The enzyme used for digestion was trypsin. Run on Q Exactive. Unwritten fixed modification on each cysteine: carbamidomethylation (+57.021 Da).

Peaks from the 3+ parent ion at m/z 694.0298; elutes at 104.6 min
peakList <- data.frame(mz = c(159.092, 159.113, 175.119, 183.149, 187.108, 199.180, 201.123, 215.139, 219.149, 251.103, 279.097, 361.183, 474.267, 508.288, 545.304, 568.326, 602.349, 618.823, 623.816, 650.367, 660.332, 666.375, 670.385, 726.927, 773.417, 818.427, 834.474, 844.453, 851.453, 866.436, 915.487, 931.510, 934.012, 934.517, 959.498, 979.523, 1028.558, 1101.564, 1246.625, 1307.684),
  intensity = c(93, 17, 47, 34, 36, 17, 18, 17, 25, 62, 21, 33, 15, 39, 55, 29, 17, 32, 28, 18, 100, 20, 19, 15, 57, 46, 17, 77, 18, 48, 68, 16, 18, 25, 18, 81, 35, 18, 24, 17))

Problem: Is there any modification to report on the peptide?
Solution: No.

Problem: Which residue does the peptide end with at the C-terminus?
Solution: R, arginine.

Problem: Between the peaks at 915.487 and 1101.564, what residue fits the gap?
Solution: gap=186.077; residue=tryptophan (W); residue mass=186.079

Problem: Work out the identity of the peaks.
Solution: 175.119 [y1 +R] | 361.183 [y3 +GE] | 474.267 [y4 +L] | 545.304 [y5 +A] | 660.332 [y6 +D] | 773.417 [y7 +I] | 844.453 [y8 +A] | 915.487 [y9 +A] | 1101.564 [y10 +W] | 866.436 [b8] | 979.523 [b9 +I] | 618.823 [b11 2+ +WA] | 1307.684 [b12 +A] | 851.453 [b16-H2O 2+] | 215.139 [internal-LT] | 159.092 [immonium W]

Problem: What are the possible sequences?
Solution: SDILTHAQIWAAIDALGER, secure

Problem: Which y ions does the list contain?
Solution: y1, y3, y4, y5, y6, y7, y8, y9 and y10.

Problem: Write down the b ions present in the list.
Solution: b8, b9, b11 and b12.